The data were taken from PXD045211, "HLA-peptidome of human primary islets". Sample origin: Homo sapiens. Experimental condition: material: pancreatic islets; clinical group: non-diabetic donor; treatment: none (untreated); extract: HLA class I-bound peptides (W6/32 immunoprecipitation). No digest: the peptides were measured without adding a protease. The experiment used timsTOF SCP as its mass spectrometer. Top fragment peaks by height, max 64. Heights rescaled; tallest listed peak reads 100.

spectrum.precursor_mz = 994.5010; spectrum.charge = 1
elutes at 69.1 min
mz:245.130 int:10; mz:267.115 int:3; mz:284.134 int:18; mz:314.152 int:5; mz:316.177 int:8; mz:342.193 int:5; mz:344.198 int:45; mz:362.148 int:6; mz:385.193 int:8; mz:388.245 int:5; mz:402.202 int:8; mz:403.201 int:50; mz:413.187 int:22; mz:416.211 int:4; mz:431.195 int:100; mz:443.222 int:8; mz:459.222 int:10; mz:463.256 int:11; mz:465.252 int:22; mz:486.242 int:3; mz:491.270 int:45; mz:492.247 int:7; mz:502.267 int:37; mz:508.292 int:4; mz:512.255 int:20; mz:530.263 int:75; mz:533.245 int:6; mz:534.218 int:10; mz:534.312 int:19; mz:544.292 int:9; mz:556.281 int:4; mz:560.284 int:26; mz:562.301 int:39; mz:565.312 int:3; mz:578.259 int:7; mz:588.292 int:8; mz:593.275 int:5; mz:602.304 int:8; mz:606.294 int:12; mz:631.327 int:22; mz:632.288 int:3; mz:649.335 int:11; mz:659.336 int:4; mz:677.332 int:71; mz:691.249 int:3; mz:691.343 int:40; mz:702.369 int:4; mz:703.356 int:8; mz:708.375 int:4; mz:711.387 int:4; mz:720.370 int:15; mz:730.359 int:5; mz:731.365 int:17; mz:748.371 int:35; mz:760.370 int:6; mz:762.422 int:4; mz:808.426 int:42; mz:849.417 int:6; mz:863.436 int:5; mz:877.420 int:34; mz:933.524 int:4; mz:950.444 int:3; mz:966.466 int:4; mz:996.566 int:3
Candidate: DAPFVFAEV
ID confidence: almost certain, 99%
Elemental formula: C48H67N9O14
Precursor error: +13.0 ppm
Matched intensity: 69%
Bond coverage: 7 of 8
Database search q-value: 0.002
Observed mass: 993.494 Da
Explained peaks: 245.130 = int(PF), 344.198 = int(PFV), 403.201 = a4, 413.187 = b4-18, 431.195 = b4, 465.252 = int(FVFA), 491.270 = int(PFVF), 502.267 = a5, 512.255 = b5-18, 530.263 = b5, 562.301 = int(PFVFA), 649.335 = a6, 659.336 = b6-18, 677.332 = b6, 691.343 = int(PFVFAE), 711.387 = y6, 720.370 = a7, 730.359 = b7-18, 748.371 = b7, 808.426 = y7, 849.417 = a8, 877.420 = b8